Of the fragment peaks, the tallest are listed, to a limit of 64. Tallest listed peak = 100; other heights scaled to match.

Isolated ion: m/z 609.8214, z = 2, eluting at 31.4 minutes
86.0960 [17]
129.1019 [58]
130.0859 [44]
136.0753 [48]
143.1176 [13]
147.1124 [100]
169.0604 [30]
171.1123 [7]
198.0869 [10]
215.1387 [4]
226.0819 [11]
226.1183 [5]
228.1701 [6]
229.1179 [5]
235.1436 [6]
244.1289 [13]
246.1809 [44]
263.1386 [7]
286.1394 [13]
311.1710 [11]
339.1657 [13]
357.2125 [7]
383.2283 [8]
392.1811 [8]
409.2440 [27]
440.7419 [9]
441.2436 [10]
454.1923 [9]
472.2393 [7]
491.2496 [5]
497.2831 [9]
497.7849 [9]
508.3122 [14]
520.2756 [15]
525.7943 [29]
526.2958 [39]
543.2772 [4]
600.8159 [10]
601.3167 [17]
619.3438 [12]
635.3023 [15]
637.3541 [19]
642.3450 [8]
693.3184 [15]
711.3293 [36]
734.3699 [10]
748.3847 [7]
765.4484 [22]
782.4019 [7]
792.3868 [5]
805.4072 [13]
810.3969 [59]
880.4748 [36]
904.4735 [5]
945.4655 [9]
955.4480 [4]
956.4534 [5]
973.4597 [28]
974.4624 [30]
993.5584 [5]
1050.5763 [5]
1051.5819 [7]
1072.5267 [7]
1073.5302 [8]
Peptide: GE(-h2o)GLDKEVYVK
Confidence: strong, 90%
Chemical formula: C55H87N13O18 | Precursor mass error: -0.8 ppm | Bond coverage: 9 of 10 | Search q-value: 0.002 | Measured neutral mass: 1217.628 Da
Fragment matches:
- immonium L/I, 86.0960
- y1-H2O, 129.1019
- y1-NH3, 130.0859
- immonium Y, 136.0753
- int GL-CO, 143.1176
- y1, 147.1124
- b2, 169.0604
- int GL, 171.1123
- a3, 198.0869
- b3, 226.0819
- y2-H2O, 228.1701
- int LD, 229.1179
- int VY-CO, 235.1436
- int DK, 244.1289
- y2, 246.1809
- int VY, 263.1386
- int GLD, 286.1394
- a4, 311.1710
- b4, 339.1657
- int LDK, 357.2125
- y6 2+, 383.2283
- int EVY, 392.1811
- y3, 409.2440
- y7 2+, 440.7419
- y7 2+ M+1, 441.2436
- b5, 454.1923
- int DKEV, 472.2393
- int EVYV, 491.2496
- y8 2+, 497.2831
- y8 2+ M+1, 497.7849
- y4, 508.3122
- int KEVY, 520.2756
- y9 2+, 525.7943
- precursor-H2O 2+, 600.8159
- y5-H2O, 619.3438
- y5, 637.3541
- b7-H2O, 693.3184
- b7, 711.3293
- y6, 765.4484
- a8, 782.4019
- b8-H2O, 792.3868
- b8, 810.3969
- y7, 880.4748
- a9, 945.4655
- b9-H2O, 955.4480
- b9-H2O M+1, 956.4534
- b9, 973.4597
- b9 M+1, 974.4624
- y8, 993.5584
- y9, 1050.5763
- b10, 1072.5267
- b10 M+1, 1073.5302

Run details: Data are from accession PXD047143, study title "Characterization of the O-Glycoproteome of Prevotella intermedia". The sample was obtained from Prevotella intermedia ATCC 25611 = DSM 20706. The sample: strain: ATCC 25611. Proteolytic enzyme: trypsin. Acquisition was done on Orbitrap Fusion Lumos.